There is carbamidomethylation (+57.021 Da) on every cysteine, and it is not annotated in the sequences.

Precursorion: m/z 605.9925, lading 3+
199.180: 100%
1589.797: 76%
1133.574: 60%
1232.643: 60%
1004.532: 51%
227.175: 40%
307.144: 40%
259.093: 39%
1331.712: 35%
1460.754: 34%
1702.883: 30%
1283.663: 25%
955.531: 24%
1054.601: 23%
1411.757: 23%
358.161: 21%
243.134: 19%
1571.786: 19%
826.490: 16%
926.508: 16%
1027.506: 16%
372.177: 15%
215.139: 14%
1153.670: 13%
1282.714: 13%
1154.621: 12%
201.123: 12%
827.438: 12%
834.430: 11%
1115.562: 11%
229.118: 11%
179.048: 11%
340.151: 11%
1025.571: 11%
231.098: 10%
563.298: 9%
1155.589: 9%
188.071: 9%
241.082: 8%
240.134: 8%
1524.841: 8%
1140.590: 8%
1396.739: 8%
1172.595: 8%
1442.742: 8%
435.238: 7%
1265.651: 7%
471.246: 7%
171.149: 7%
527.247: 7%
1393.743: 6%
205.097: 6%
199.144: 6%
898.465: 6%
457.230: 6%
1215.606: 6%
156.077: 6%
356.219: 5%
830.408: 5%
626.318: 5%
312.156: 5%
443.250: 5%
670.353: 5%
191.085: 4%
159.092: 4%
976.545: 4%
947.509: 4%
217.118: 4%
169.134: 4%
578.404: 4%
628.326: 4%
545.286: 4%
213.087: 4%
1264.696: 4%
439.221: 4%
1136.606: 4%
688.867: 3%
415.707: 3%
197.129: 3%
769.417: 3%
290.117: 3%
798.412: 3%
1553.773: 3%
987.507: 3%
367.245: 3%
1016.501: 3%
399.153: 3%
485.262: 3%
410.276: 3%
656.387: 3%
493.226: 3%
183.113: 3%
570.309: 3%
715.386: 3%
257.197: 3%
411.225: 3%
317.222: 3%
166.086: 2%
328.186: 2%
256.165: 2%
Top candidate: ILEEVVEGLRDQKKC
How sure: 0.90
Alternatives: nothing close
Modifications: only the fixed ones
Calculated mass: 1814.9560 Da
Precursor error: -0.2 ppm
Intensity explained: 66%
Cleavages seen: 13 of 14
Observed mass: 1814.956 Da
Order not shown by the fragments: R10-D11
Marked peaks: 179.048: y1+ +C | 307.144: y2+ +K | 435.238: y3+ +K | 563.298: y4+ +Q | 834.430: y6+ +RD | 947.509: y7+ +L | 1004.532: y8+ +G | 1133.574: y9+ +E | 1232.643: y10+ +V | 1331.712: y11+ +V | 1460.754: y12+ +E | 1589.797: y13+ +E | 1702.883: y14+ +L | 227.175: b2+ +IL | 356.219: b3+ +E | 485.262: b4+ +E | 290.117: y2-NH3+ | 545.286: y4-H2O+ | 987.507: y8-NH3+ | 1115.562: y9-H2O+ | 1215.606: y10-NH3+ | 1442.742: y12-H2O+ | 1571.786: y13-H2O+ | 199.180: a2+ | 171.149: VV-CO internal | 199.144: VV internal | 201.123: EV-CO internal | 215.139: LE-CO internal | 229.118: EV internal | 231.098: EE-CO internal | 241.082: EE-H2O internal | 243.134: LE internal | 257.197: KK internal | 259.093: EE internal | 328.186: EVV internal | 340.151: EEV-H2O internal | 358.161: EEV internal | 372.177: LEE internal | 457.230: EEVV internal | 471.246: LEEV internal

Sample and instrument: Sample organism: Caenorhabditis elegans. Conditions of this sample: strain: syp-4::ha(ie29); gfp::cosa-1(meIs8); genotype: HA-tagged SYP-4, GFP-tagged COSA-1; material: meiotic nuclei from germline; time: young adult (48 hours after L1); medium: peptone-enriched nematode growth medium with E. coli OP50; treatment: bait: anti-HA antibody (SYP-4::HA); extract: anti-HA immunoprecipitation, in-gel digestion. Proteins were subjected to digestion with chymotrypsin.